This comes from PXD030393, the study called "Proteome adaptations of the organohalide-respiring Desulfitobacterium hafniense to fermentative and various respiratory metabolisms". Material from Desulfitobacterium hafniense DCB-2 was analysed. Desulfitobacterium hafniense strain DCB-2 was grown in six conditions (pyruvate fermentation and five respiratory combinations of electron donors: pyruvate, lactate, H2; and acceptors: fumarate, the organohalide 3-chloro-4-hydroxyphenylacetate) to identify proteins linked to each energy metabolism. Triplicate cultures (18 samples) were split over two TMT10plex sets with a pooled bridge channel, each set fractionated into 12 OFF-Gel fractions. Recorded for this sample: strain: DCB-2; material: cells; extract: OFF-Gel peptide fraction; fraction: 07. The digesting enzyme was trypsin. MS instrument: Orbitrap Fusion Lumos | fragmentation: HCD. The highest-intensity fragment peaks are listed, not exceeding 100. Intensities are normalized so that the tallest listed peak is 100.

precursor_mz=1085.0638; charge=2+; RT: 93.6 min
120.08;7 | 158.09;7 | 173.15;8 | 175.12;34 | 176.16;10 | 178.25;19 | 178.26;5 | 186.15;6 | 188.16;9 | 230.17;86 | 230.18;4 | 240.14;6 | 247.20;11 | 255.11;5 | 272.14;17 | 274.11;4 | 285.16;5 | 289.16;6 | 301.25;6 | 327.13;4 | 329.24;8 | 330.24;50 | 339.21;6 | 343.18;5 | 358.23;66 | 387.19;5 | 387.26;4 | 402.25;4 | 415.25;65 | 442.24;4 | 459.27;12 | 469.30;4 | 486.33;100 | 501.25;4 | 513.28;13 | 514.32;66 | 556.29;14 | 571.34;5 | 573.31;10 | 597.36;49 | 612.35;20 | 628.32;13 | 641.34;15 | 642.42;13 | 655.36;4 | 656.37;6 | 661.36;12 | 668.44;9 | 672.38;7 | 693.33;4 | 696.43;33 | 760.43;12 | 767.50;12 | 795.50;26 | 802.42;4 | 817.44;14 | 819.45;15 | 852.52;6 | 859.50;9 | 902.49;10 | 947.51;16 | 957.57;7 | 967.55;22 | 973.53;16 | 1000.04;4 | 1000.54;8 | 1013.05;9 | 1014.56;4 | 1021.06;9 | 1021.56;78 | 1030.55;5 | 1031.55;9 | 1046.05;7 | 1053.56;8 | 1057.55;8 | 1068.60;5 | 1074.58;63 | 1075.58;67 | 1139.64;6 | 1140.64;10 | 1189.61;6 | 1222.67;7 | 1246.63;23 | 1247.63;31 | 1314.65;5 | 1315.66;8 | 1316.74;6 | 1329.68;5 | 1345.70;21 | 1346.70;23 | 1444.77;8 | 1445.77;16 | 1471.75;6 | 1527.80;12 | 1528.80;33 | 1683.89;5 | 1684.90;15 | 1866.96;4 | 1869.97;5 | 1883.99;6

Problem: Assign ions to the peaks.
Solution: 175.12 y(1) +R, 289.16 y(2) +N, 402.25 y(3) +L, 459.27 y(4) +G, 573.31 y(5) +N, 672.38 y(6) +V, 819.45 y(7) +F, 358.23 b(1) +(+229.16)-Q, 415.25 b(2) +G, 514.32 b(3) +V, 661.36 b(4) +M(+15.99), 760.43 b(5) +V, 859.50 b(6) +V, 1031.55 b(8) +GD, 158.09 y(1)-NH3, 272.14 y(2)-NH3, 442.24 y(4)-NH3, 556.29 y(5)-NH3, 655.36 y(6)-NH3, 802.42 y(7)-NH3, 902.49 y(8)-CH4SO, 973.53 y(9)-CH4SO, 1074.58 y(10)-CH4SO, 1189.61 y(11)-CH4SO, 1246.63 y(12)-CH4SO, 1345.70 y(13)-CH4SO, 1444.77 y(14)-CH4SO, 597.36 b(4)-CH4SO, 696.43 b(5)-CH4SO, 795.50 b(6)-CH4SO, 852.52 b(7)-CH4SO, 967.55 b(8)-CH4SO, 1068.60 b(9)-CH4SO, 1139.64 b(10)-CH4SO, 330.24 a(1), 387.26 a(2), 486.33 a(3), 274.11 int GDT, 285.16 int NGL, 120.08 F immonium, 230.17 intact tag, 1075.58 y(10)-CH4SO 13C, 1247.63 y(12)-CH4SO 13C, 1346.70 y(13)-CH4SO 13C

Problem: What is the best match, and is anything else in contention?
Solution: (+229.16)-QGVM(+15.99)VVGDTAM(+15.99)FVNGLNR, 0.99

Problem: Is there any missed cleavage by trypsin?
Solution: No.